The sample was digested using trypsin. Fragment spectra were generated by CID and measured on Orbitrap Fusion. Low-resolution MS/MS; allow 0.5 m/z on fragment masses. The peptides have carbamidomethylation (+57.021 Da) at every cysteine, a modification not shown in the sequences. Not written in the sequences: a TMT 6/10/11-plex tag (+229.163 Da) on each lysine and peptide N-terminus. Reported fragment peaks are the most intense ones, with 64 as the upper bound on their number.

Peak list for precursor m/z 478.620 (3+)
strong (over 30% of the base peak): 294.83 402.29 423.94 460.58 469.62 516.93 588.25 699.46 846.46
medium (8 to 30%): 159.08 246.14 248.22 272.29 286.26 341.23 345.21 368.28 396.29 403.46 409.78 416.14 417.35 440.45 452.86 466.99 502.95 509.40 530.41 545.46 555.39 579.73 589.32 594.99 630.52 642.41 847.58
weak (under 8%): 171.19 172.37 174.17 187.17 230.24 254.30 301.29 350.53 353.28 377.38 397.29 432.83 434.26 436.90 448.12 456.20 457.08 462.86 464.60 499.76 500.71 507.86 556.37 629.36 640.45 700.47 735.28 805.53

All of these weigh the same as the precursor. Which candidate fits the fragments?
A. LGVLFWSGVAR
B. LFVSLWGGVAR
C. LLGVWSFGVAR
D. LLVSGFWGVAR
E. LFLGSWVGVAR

D, LLVSGFWGVAR.

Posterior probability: 99%
Ion assignments: 159.08 immonium W, 246.14 y2, 294.83 y5^2+, 341.23 b5-H2O^2+, 345.21 y3, 368.28 y6^2+, 402.29 y4, 403.46 y4 isotope, 423.94 b6^2+, 440.45 y8^2+, 456.20 b2, 507.86 b7-H2O^2+, 516.93 b7^2+, 545.46 b8^2+, 555.39 b3, 556.37 b3 isotope, 588.25 y5, 589.32 y5 isotope, 594.99 b9^2+, 630.52 b10^2+, 642.41 b4, 699.46 b5, 700.47 b5 isotope, 735.28 y6, 846.46 b6, 847.58 b6 isotope